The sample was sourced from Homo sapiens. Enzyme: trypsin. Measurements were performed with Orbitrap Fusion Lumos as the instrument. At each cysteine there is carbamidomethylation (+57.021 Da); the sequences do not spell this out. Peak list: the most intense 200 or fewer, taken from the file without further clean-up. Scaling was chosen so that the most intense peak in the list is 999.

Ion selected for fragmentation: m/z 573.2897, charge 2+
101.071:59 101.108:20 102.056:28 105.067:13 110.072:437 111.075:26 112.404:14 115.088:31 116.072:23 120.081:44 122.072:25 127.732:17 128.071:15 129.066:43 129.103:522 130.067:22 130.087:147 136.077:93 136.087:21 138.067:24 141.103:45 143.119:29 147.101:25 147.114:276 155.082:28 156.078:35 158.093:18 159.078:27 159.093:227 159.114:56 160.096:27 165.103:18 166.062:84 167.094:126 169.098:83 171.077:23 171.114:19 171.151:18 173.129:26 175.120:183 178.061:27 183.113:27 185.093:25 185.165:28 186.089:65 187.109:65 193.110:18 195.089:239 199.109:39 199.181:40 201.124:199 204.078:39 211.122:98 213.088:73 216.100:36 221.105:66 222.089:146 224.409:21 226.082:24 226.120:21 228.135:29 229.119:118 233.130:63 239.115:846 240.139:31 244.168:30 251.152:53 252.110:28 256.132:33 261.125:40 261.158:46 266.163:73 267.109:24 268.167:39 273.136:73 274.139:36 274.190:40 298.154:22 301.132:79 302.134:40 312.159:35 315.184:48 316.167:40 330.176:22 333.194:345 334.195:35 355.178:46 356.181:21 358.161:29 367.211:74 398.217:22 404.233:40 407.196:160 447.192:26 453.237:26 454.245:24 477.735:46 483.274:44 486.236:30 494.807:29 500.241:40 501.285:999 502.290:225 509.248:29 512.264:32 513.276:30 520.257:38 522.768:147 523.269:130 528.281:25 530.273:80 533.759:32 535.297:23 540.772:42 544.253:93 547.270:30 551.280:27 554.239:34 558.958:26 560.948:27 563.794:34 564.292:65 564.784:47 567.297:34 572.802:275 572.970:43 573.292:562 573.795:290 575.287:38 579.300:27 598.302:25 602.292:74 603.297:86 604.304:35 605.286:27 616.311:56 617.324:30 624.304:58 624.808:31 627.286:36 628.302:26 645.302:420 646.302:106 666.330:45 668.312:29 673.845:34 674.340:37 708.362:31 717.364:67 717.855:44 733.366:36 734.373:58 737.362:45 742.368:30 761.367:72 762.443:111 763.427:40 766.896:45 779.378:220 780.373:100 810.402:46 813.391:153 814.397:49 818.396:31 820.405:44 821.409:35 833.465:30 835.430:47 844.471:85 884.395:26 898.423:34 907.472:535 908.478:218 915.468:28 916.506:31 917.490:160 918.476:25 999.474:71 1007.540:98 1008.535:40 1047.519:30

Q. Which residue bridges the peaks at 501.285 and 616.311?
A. The gap is 115.026, which matches aspartate (D), residue mass 115.027.

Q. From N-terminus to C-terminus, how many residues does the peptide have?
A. It contains 9 residues.

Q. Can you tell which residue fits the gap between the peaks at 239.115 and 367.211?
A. A gap of 128.096 fits lysine (K), residue mass 128.095.

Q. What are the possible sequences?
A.
#1 THKYDPAWK, 99%

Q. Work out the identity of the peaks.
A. 101.108 is imm. K; 110.072 is imm. H; 111.075 is imm. H isotope; 129.103 is y1-H2O; 130.087 is y1-NH3; 136.077 is imm. Y; 141.103 is internal PA-CO; 147.114 is y1; 159.093 is imm. W; 160.096 is imm. W isotope; 169.098 is internal PA; 185.093 is internal DP-CO; 211.122 is a2; 213.088 is internal DP; 221.105 is b2-H2O; 239.115 is b2; 266.163 is internal HK; 315.184 is y2-H2O; 316.167 is y2-NH3; 333.194 is y2; 334.195 is y2 isotope; 355.178 is internal PAW; 356.181 is internal PAW isotope; 367.211 is b3; 404.233 is y3; 407.196 is b7^2; 447.192 is internal YDPA; 483.274 is y4-H2O; 500.241 is b8^2; 501.285 is y4; 502.290 is y4 isotope; 512.264 is b4-H2O; 522.768 is y8^2; 523.269 is y8^2 isotope; 530.273 is b4; 544.253 is internal HKYD; 564.292 is parent-H2O^2; 564.784 is parent-NH3^2; 573.292 is parent^2; 573.795 is parent^2 isotope; 598.302 is y5-H2O; 616.311 is y5; 627.286 is b5-H2O; 645.302 is b5; 646.302 is b5 isotope; 761.367 is y6-H2O; 779.378 is y6; 813.391 is b7; 814.397 is b7 isotope; 907.472 is y7; 908.478 is y7 isotope; 999.474 is b8

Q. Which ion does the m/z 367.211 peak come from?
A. The ion at m/z 367.211 is b3, corresponding to the first 3 residues (THK), charge 1+.

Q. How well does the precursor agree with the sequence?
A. From the calculated m/z, 573.2905, an error of -1.5 ppm follows.

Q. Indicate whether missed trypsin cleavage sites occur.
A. Yes, 1; the enzyme did not cut after K3.